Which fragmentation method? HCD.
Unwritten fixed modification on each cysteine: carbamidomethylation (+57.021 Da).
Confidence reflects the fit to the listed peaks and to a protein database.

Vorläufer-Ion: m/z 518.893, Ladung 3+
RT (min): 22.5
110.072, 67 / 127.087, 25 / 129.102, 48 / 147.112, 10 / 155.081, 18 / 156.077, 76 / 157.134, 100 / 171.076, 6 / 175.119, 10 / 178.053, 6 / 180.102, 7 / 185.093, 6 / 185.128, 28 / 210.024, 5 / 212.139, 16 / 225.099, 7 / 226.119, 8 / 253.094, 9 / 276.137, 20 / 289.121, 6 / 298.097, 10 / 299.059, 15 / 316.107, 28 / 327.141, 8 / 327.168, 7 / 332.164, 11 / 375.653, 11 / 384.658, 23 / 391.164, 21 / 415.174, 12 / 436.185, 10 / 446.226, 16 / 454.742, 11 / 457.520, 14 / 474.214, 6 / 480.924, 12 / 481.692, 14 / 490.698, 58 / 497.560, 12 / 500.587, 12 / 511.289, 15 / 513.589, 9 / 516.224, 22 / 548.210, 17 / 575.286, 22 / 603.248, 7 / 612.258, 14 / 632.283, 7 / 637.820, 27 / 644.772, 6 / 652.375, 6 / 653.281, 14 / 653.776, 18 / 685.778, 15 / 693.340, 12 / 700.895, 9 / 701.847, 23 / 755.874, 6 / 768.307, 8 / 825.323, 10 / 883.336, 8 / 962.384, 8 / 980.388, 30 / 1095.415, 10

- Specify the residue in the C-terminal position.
  Histidine, symbol H.

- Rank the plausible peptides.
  {"AIM(ox)KDPDDHTVCH": "99%"}

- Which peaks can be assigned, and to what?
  {"imm. H": 110.072, "y1": 156.077, "a2": 157.134, "b2": 185.128, "int DH-CO": 225.099, "int DH": 253.094, "int M(ox)K": 276.137, "y2-H2O": 298.097, "y2": 316.107, "b3": 332.164, "y6-H2O^2": 375.653, "y6^2": 384.658, "int M(ox)KD": 391.164, "y3": 415.174, "y11^3": 457.520, "y8-H2O^2": 481.692, "y8^2": 490.698, "p-CH4SO^3": 497.560, "b5-CH4SO": 511.289, "y4": 516.224, "y9^2": 548.210, "b5": 575.286, "y10-H2O^2": 603.248, "y10^2": 612.258, "y5": 653.281, "y11-CH4SO^2": 653.776, "y11^2": 685.778, "y6": 768.307, "y7": 883.336, "y8-H2O": 962.384, "y8": 980.388, "y9": 1095.415}